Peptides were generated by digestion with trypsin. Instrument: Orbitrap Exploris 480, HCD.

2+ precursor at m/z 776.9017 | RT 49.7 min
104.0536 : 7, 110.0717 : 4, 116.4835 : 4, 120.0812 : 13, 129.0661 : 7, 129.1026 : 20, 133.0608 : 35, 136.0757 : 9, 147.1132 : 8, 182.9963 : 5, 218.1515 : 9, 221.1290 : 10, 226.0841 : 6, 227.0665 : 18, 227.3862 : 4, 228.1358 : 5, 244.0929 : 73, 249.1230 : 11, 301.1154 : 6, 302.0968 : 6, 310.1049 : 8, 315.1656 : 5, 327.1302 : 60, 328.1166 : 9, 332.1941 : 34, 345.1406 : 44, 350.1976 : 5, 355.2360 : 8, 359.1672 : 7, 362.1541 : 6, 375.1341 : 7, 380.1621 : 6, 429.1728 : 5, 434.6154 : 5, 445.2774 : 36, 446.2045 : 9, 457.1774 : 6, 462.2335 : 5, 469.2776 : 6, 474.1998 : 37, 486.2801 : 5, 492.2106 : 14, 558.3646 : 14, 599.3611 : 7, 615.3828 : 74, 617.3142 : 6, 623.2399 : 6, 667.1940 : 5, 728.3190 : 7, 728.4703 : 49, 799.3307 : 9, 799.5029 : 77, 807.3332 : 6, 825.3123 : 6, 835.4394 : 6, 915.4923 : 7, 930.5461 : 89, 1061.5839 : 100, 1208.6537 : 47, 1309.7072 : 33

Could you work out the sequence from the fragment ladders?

The precursor is at m/z 776.9017, its charge is 2+, and its neutral mass is 1551.789 Da.

y ions in order from the C-terminus, measured from water plus a proton (19.018):
y1 147.1132: +128.0954 = K
y2 218.1515: +71.0383 = A
y3 332.1941: +114.0426 = N
y4 445.2774: +113.0833 = L/I
y5 558.3646: +113.0872 = L/I
y6 615.3828: +57.0182 = G
y7 728.4703: +113.0875 = L/I
y8 799.5029: +71.0326 = A
y9 930.5461: +131.0432 = M
y10 1061.5839: +131.0378 = M
y11 1208.6537: +147.0698 = F
y12 1309.7072: +101.0535 = T
Between the last y ion and the whole peptide (MH+): 243.09 = a gap that fits D + Q, or E + N, or G + W (order open)

b-ion series, N-terminus onward, starting at 1.007 (a proton):
b2 244.0929: +243.0856 = a gap that fits D + Q, or E + N, or G + W (order open)
b3 345.1406: +101.0477 = T
b4 492.2106: +147.0700 = F

These steps get as far as [gap 243.0856]TFMMALGLLNAK, leaving the gaps open. I and L are not distinguished.

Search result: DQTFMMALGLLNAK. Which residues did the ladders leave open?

DQ accounts for the 243.0856 gap (calc. 243.086).
Peptide mass: 1551.779 Da (calculated).

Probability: 99%
Explained peaks: imm. M 104.0536, imm. F 120.0812, y1-H2O+ 129.1026, y1+ 147.1132, y2+ 218.1515, internal TF-CO 221.1290, b2-H2O+ 226.0841, b2-NH3+ 227.0665, internal LN 228.1358, b2+ 244.0929, internal TF 249.1230, y3-NH3+ 315.1656, b3-H2O+ 327.1302, b3-NH3+ 328.1166, y3+ 332.1941, b3+ 345.1406, internal ALGL 355.2360, internal TFM-H2O 362.1541, internal TFM 380.1621, y4+ 445.2774, b4-H2O+ 474.1998, b4+ 492.2106, y5+ 558.3646, y6+ 615.3828, y7+ 728.4703, y8+ 799.5029, y9+ 930.5461, y10+ 1061.5839, y11+ 1208.6537, y12+ 1309.7072